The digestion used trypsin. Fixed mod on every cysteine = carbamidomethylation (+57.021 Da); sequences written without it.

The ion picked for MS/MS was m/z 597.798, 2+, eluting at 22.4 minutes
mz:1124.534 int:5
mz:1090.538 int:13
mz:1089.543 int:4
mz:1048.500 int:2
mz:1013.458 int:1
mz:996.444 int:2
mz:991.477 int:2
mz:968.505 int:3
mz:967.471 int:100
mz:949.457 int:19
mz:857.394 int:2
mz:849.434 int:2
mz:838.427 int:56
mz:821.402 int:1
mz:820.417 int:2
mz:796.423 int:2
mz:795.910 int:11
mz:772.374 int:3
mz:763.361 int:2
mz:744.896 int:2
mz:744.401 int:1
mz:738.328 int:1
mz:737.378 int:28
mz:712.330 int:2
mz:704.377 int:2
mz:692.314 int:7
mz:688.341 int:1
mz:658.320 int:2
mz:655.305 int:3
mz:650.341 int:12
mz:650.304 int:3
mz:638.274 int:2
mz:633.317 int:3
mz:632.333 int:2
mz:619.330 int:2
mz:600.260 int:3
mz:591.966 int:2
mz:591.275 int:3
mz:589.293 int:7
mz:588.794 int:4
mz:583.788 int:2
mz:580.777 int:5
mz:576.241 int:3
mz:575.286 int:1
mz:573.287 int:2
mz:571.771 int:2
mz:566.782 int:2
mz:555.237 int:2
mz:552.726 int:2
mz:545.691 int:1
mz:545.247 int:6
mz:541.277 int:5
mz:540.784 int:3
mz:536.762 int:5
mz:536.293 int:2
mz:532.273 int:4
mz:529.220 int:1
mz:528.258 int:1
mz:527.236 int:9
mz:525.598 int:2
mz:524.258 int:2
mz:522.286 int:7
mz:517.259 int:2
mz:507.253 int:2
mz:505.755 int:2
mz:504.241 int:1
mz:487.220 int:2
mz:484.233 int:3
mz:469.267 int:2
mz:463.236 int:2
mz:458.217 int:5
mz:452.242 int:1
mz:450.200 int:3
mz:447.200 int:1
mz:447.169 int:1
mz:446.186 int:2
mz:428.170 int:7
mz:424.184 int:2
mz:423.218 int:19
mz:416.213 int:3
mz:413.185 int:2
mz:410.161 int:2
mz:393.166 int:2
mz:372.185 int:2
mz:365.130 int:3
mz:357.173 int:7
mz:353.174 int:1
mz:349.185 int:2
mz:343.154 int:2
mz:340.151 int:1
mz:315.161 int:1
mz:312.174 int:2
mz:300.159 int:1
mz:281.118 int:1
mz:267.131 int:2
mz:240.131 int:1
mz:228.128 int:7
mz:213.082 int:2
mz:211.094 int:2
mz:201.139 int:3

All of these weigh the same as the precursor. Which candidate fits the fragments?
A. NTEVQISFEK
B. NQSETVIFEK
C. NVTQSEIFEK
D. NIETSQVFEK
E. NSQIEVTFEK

NIETSQVFEK, labeled D. The counts of b and y ions that match are 5 for A, 4 for B, 5 for C, 13 for D and 5 for E.

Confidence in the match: confident
Assigned peaks: [(228.128, "b2"), (315.161, "SQV internal"), (340.151, "b3-NH3"), (357.173, "b3"), (423.218, "y3"), (446.186, "ETSQ internal"), (458.217, "b4"), (484.233, "y8^2"), (504.241, "QVFE internal"), (522.286, "y4"), (527.236, "b5-H2O"), (532.273, "y9-NH3^2"), (540.784, "y9^2"), (545.247, "b5"), (588.794, "p-H2O^2"), (589.293, "p-NH3^2"), (632.333, "y5-H2O"), (633.317, "y5-NH3"), (650.341, "y5"), (655.305, "b6-H2O"), (737.378, "y6"), (772.374, "b7"), (820.417, "y7-H2O"), (821.402, "y7-NH3"), (838.427, "y7"), (949.457, "y8-H2O"), (967.471, "y8"), (1048.500, "b9")]